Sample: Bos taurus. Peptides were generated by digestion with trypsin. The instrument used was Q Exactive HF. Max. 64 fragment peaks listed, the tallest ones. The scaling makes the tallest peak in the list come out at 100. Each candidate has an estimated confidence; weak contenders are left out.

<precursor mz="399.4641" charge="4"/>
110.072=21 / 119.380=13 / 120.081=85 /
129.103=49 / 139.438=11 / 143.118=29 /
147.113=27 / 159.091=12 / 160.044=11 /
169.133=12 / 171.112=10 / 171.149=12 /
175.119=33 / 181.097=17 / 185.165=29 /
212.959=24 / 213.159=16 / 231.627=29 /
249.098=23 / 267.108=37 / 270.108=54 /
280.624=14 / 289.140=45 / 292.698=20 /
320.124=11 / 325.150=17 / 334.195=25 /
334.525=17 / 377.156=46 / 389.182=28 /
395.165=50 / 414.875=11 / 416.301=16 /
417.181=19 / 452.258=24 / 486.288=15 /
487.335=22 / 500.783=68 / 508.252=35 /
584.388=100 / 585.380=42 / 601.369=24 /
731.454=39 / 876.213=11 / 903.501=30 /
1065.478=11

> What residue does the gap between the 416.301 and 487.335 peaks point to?
Gap of 71.034 observed, consistent with residue mass 71.037 for alanine (A).

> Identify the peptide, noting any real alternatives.
1. EHQISPGDFPALKR	99%

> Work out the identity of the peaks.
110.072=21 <H immonium> / 119.380=13 <n/a> / 120.081=85 <F immonium> /
129.103=49 <n/a> / 139.438=11 <y3^3+> / 143.118=29 <n/a> /
147.113=27 <n/a> / 159.091=12 <n/a> / 160.044=11 <n/a> /
169.133=12 <n/a> / 171.112=10 <n/a> / 171.149=12 <n/a> /
175.119=33 <y1> / 181.097=17 <n/a> / 185.165=29 <n/a> /
212.959=24 <n/a> / 213.159=16 <n/a> / 231.627=29 <n/a> /
249.098=23 <b2-H2O> / 267.108=37 <b2> / 270.108=54 <int. PGD> /
280.624=14 <n/a> / 289.140=45 <b5-H2O^2+> / 292.698=20 <y5^2+> /
320.124=11 <int. GDF> / 325.150=17 <n/a> / 334.195=25 <y9^3+> /
334.525=17 <n/a> / 377.156=46 <b3-H2O> / 389.182=28 <n/a> /
395.165=50 <b3> / 414.875=11 <n/a> / 416.301=16 <y3> /
417.181=19 <n/a> / 452.258=24 <y8^2+> / 486.288=15 <n/a> /
487.335=22 <y4> / 500.783=68 <y9^2+> / 508.252=35 <b4> /
584.388=100 <y5> / 585.380=42 <n/a> / 601.369=24 <n/a> /
731.454=39 <y6> / 876.213=11 <n/a> / 903.501=30 <y8> /
1065.478=11 <n/a>

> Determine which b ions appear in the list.
b2, b3 and b4.